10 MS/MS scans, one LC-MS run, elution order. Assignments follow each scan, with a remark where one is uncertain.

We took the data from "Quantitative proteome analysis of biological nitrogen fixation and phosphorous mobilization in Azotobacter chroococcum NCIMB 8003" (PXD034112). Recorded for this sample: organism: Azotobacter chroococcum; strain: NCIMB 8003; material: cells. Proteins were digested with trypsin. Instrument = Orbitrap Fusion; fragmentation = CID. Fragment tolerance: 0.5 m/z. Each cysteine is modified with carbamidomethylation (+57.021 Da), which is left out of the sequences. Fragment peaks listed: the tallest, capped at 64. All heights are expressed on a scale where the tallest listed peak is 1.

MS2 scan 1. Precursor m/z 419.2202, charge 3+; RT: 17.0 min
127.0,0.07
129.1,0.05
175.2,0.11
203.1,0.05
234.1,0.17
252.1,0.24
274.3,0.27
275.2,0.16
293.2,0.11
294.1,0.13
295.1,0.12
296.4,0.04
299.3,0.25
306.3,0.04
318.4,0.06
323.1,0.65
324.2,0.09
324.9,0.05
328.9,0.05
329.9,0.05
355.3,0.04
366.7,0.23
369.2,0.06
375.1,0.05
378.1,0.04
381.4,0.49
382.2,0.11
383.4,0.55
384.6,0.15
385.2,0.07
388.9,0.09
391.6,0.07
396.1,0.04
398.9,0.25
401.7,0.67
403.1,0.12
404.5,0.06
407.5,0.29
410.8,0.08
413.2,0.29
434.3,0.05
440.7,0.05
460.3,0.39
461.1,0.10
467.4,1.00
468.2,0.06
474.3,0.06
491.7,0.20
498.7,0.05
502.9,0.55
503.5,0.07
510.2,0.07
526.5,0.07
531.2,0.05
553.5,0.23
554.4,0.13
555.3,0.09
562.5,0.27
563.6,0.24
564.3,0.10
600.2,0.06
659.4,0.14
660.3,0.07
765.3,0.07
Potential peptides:
1) GGHAPAPAHGEVR, secure
PTMs: none
Calculated mass: 1254.6218 Da
Peak identities: y1 at 175.2, y2 at 274.3, y4 at 460.3, y5++ at 299.3, y7 at 765.3, y7++ at 383.4, y9++ at 467.4, y10++ at 502.9, y11+++ at 381.4, b3 at 252.1, b4 at 323.1, b8 at 659.4, b9++ at 398.9, b11++ at 491.7, y3-H2O at 385.2, y11-H2O++ at 562.5, b3-H2O at 234.1, y4 M+1 at 461.1, b8 M+1 at 660.3

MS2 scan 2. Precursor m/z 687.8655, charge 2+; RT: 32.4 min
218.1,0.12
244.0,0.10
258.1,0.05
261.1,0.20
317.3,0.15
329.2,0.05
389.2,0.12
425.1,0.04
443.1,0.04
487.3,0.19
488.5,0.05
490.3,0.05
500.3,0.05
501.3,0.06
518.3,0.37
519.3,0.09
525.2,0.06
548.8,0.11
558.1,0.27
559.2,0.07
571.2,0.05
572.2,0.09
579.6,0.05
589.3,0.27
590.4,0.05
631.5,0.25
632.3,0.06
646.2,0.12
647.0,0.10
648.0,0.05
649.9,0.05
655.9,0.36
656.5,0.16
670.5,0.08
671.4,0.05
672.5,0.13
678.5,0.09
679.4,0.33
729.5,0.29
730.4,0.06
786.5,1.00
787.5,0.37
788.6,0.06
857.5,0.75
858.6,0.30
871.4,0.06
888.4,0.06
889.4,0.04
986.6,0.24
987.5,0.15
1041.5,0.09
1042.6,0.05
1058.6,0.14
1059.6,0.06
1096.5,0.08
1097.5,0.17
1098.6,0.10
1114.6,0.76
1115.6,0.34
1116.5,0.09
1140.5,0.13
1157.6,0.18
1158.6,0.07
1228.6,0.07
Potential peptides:
1) LM[+15.9949]QEAGGNAGLVAK, secure
PTMs: oxidation on M2
Calculated mass: 1373.6973 Da
Peak identities: y2 at 218.1, y3 at 317.3, y5 at 487.3, y7 at 672.5, y8 at 729.5, y9 at 786.5, y10 at 857.5, y11 at 986.6, y12 at 1114.6, y12++ at 558.1, y13++ at 631.5, b2 at 261.1, b3 at 389.2, b4 at 518.3, b5 at 589.3, b9 at 888.4, b11 at 1058.6, b12 at 1157.6, b13 at 1228.6, y12-NH3 at 1097.5, y12-H2O++ at 548.8, b4-H2O at 500.3, b4-NH3 at 501.3, b5-H2O at 571.2, b5-NH3 at 572.2, b9-NH3 at 871.4, b11-NH3 at 1041.5, b12-NH3 at 1140.5, a4 at 490.3, y5 M+1 at 488.5, b4 M+1 at 519.3, b5 M+1 at 590.4, y8 M+1 at 730.4, y9 M+1 at 787.5, y10 M+1 at 858.6, y11 M+1 at 987.5, b11-NH3 M+1 at 1042.6, b11 M+1 at 1059.6, y12-NH3 M+1 at 1098.6, y12 M+1 at 1115.6, b12 M+1 at 1158.6

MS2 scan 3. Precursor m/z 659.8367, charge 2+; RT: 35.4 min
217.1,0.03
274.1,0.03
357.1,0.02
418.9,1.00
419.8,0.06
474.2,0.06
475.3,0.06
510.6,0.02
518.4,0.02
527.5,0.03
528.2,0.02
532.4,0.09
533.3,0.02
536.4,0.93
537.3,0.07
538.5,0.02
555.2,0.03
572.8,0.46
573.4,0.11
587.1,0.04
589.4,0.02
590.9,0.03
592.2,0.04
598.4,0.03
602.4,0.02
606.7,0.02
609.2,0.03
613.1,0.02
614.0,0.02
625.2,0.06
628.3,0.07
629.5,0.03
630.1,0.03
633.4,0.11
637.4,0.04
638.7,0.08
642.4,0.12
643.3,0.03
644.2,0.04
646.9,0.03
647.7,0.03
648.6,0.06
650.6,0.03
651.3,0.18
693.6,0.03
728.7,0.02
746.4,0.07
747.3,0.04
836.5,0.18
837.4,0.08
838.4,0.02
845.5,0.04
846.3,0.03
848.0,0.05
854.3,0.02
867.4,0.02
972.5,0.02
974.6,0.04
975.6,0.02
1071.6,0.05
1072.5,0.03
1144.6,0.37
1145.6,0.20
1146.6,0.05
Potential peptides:
1) SEGAEVLTGGAAEK, probable
PTMs: none
Calculated mass: 1317.6412 Da
Peak identities: y5 at 475.3, y6 at 532.4, y7 at 633.4, y8 at 746.4, y9 at 845.5, y10 at 974.6, b2 at 217.1, b3 at 274.1, b5 at 474.2, b6 at 573.4, b11 at 972.5, b6-H2O at 555.2, a13 at 1144.6, y6 M+1 at 533.3, y8 M+1 at 747.3, y10 M+1 at 975.6

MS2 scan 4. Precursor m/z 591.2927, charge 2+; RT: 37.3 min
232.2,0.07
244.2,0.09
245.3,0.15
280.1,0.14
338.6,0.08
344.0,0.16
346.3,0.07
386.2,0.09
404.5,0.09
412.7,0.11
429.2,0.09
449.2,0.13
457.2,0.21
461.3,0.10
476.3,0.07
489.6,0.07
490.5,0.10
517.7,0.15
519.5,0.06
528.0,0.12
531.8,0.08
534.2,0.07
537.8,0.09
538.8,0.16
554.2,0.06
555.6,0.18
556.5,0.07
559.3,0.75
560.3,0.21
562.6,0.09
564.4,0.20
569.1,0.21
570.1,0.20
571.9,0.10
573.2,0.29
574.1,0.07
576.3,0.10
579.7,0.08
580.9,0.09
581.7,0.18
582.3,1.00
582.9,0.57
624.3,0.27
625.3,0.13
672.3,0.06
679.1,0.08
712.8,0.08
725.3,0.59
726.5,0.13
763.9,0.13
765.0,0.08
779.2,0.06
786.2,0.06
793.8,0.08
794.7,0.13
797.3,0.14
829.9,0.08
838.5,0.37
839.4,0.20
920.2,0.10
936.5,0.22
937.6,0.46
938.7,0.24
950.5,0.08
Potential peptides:
1) M[+15.9949]PVLTYNDGR, secure
PTMs: oxidation on M1
Calculated mass: 1180.5547 Da
Peak identities: y2 at 232.2, y4 at 461.3, y5 at 624.3, y6 at 725.3, y7 at 838.5, y8 at 937.6, b2 at 245.3, b3 at 344.0, b4 at 457.2, b8 at 950.5, a4 at 429.2, p-H2O++ at 582.3, y5 M+1 at 625.3, y6 M+1 at 726.5, y7 M+1 at 839.4, y8 M+1 at 938.7

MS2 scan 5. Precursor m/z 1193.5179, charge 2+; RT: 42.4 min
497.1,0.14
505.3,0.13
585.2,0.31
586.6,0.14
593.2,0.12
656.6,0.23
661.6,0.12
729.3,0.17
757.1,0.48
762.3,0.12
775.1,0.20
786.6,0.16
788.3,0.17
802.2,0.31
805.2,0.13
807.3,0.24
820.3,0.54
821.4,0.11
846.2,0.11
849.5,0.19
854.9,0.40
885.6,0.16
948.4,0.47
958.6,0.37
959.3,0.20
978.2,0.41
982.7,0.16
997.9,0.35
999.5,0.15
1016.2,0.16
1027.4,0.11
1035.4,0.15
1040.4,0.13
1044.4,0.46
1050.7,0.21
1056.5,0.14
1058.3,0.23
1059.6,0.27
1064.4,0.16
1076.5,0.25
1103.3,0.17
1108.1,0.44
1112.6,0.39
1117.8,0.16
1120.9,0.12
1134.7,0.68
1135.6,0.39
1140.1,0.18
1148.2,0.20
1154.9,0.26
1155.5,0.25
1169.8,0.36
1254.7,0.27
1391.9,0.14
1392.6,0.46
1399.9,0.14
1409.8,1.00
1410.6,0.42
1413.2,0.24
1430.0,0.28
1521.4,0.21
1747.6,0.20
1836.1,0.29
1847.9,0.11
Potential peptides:
1) VCCAIGNSDGNFDEGERAVCR, probable
PTMs: only the fixed ones
Calculated mass: 2384.9896 Da
Peak identities: y4 at 505.3, y12 at 1409.8, y17++ at 948.4, b7 at 775.1, b9-H2O at 959.3, b13-H2O or y12-NH3 at 1392.6

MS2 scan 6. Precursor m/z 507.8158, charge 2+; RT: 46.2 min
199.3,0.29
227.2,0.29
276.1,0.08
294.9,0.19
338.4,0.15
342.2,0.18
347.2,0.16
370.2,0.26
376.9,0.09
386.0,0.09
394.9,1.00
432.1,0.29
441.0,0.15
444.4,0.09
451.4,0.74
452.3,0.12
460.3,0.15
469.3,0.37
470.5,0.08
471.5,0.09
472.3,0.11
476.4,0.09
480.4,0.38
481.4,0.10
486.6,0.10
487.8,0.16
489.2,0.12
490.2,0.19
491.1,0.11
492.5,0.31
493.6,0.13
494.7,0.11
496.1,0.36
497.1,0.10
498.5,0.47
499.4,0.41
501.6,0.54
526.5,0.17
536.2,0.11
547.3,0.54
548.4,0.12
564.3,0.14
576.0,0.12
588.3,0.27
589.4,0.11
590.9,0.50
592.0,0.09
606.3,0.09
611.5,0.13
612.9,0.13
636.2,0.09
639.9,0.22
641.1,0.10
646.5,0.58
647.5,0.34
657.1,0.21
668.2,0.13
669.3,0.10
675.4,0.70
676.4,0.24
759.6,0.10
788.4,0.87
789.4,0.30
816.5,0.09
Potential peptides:
1) LLLSHYLR, probable
PTMs: none
Calculated mass: 1013.6022 Da
Peak identities: y3 at 451.4, y4 at 588.3, y4++ at 294.9, y5 at 675.4, y5++ at 338.4, y6 at 788.4, y6++ at 394.9, b2 at 227.2, b5 at 564.3, a2 at 199.3, p-H2O++ at 498.5, y3 M+1 at 452.3, y4 M+1 at 589.4, y5 M+1 at 676.4, y6 M+1 at 789.4

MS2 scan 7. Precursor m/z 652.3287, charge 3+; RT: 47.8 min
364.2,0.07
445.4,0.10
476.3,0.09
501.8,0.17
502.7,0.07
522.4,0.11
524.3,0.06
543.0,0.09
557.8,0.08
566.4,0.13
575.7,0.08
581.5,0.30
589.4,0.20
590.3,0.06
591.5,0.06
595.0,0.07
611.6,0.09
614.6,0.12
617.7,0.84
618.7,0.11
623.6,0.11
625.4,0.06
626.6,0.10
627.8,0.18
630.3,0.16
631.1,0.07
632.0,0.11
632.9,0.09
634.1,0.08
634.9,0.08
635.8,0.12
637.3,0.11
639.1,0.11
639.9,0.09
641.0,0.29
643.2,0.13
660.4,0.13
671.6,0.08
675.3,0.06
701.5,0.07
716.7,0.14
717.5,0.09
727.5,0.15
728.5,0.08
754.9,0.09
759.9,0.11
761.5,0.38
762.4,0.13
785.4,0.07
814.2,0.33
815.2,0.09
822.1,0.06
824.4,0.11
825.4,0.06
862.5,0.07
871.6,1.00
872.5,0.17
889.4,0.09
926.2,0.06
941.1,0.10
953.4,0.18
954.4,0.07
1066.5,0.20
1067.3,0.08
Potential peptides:
1) NVDGHDADEIKTAIETAR, uncertain
2) NVDGHDADEIKTALETAR, uncertain
The sequence fits with Ile and with Leu.
Peak identities, taking the likeliest candidate: y4 at 476.3, y5 at 589.4, y6 at 660.4, y7 at 761.5, y8 at 889.4, y8++ at 445.4, y9++ at 501.8, y10++ at 566.4, y14++ at 785.4, y15++ at 814.2, y16++ at 871.6, y16+++ at 581.5, b8 at 824.4, b9 at 953.4, b10 at 1066.5, y16-H2O++ at 862.5, y5 M+1 at 590.3, y7 M+1 at 762.4, b8 M+1 at 825.4, b9 M+1 at 954.4, b10 M+1 at 1067.3

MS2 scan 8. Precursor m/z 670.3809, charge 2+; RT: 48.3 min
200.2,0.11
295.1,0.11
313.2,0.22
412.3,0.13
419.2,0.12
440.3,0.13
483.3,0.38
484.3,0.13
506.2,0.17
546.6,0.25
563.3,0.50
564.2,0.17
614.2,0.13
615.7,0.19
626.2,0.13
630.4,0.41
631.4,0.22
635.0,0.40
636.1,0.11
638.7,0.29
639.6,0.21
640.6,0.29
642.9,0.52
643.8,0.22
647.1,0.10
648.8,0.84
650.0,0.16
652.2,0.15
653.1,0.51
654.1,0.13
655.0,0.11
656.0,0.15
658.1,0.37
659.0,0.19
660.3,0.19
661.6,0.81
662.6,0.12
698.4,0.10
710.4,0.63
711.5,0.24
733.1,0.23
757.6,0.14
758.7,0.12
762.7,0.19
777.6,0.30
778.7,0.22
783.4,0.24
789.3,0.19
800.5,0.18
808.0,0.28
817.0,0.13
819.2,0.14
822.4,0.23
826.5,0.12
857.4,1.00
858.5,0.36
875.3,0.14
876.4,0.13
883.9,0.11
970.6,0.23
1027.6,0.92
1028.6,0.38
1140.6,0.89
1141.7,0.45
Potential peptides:
1) AKIGLFFGSNTGK, secure
PTMs: none
Calculated mass: 1338.7296 Da
Peak identities: y4 at 419.2, y5 at 506.2, y6 at 563.3, y7 at 710.4, y8 at 857.4, y9 at 970.6, y10 at 1027.6, y11 at 1140.6, y12++ at 635.0, b2 at 200.2, b3 at 313.2, b5 at 483.3, b6 at 630.4, b7 at 777.6, p-H2O++ at 661.6, b5 M+1 at 484.3, y6 M+1 at 564.2, b6 M+1 at 631.4, y7 M+1 at 711.5, y8 M+1 at 858.5, y10 M+1 at 1028.6, y11 M+1 at 1141.7

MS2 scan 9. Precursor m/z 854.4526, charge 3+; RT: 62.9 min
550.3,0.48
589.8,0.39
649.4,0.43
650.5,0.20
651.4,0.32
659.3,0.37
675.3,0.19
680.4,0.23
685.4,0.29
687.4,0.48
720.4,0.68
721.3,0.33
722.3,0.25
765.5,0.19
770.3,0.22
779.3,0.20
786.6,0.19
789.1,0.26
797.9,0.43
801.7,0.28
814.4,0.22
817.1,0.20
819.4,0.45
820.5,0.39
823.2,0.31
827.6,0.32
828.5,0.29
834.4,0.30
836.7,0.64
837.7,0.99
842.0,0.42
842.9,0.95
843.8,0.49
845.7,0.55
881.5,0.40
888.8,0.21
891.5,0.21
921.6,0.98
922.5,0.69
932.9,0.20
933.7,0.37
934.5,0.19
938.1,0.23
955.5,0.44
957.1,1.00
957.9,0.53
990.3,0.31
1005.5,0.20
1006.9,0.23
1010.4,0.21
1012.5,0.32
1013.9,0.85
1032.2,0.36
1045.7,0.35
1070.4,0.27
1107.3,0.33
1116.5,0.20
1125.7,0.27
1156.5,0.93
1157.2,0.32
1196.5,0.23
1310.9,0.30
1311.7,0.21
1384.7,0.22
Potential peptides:
1) LHGDLIAPEDAQGLVVFVHGSGSSR, secure
PTMs: none
Calculated mass: 2560.3034 Da
Peak identities: y6 at 550.3, y7 at 687.4, y13++ at 651.4, y18++ at 921.6, y19++ at 957.1, y20++ at 1013.9, y23++ at 1156.5, y24+++ at 817.1, b6 at 649.4, b7 at 720.4, b13++ at 659.3, b15++ at 765.5, b17++ at 888.8, b18++ at 938.1, b19++ at 1006.9, b22++ at 1107.3, b6 M+1 at 650.5, b7 M+1 at 721.3

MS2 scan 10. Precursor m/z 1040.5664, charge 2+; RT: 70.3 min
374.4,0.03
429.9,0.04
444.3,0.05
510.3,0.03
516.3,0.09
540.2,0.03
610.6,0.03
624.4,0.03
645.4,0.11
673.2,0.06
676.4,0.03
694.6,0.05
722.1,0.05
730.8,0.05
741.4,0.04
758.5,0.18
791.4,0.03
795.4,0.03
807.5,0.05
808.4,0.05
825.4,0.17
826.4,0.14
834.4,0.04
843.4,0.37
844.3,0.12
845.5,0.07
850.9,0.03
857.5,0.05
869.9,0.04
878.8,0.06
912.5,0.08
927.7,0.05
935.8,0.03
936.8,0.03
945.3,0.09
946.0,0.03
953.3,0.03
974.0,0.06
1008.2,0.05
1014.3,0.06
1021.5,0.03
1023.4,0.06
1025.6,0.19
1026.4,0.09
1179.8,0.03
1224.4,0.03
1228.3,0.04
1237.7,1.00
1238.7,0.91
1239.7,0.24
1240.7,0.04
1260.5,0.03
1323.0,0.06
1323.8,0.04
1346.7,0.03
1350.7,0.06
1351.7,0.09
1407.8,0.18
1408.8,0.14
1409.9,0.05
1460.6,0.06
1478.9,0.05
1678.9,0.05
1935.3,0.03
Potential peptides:
1) ADSLSQAGLPDPAVLEIQQK, probable
PTMs: none
Calculated mass: 2079.0848 Da
Peak identities: y4 at 516.3, y5 at 645.4, y6 at 758.5, y7 at 857.5, y9 at 1025.6, y11 at 1237.7, y12 at 1350.7, y13 at 1407.8, y14 at 1478.9, b7 at 673.2, b9 at 843.4, y6-NH3 at 741.4, b9-H2O at 825.4, a10 at 912.5, b9 M+1 at 844.3, y9 M+1 at 1026.4, y11 M+1 at 1238.7, y13 M+1 at 1408.8